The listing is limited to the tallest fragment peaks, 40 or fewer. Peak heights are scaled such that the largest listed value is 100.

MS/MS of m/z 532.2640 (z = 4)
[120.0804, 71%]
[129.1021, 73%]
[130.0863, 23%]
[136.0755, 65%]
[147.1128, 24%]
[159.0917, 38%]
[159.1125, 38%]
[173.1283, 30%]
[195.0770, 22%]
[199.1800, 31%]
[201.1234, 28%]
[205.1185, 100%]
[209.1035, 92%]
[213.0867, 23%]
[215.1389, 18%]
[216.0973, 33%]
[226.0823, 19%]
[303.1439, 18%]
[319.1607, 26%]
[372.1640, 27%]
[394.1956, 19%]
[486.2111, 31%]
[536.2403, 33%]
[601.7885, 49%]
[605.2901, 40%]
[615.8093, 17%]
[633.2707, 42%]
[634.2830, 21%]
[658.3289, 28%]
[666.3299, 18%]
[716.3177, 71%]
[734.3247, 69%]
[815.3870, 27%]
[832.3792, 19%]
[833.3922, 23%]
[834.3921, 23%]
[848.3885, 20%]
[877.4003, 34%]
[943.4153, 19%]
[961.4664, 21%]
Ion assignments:
- 205.1185: y2 +SV
- 209.1035: b2 +AH
- 372.1640: b3 +Y
- 486.2111: b5 +GG
- 633.2707: b6 +F
- 734.3247: b7 +T
- 833.3922: b8 +V
- 961.4664: b9 +Q
- 716.3177: b7-H2O
- 815.3870: b8-H2O
- 832.3792: b15-NH3++
- 173.1283: internal TV-CO
- 201.1234: internal TV
- 120.0804: imm F
- 136.0755: imm Y
- 834.3921: b8 isotope
Candidates:
- AHYGGFTVQNEANKYQISV, 90%
Formula: C95H140N26O30 | Precursor error: +1.9 ppm | Matched intensity: 52% | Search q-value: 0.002 | Termini: one end was not made by the enzyme | Order not fixed by the main ion series: A1-H2, N10-I17, S18-V19

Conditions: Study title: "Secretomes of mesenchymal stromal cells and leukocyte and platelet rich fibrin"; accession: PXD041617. Origin (species): Homo sapiens. Recorded for this sample: material: L-PRF conditioned medium; extract: conditioned medium, 3 kDa ultrafiltration. For digestion, trypsin was used. The mass spectrometer used was LTQ Orbitrap Elite, with HCD as the fragmentation method.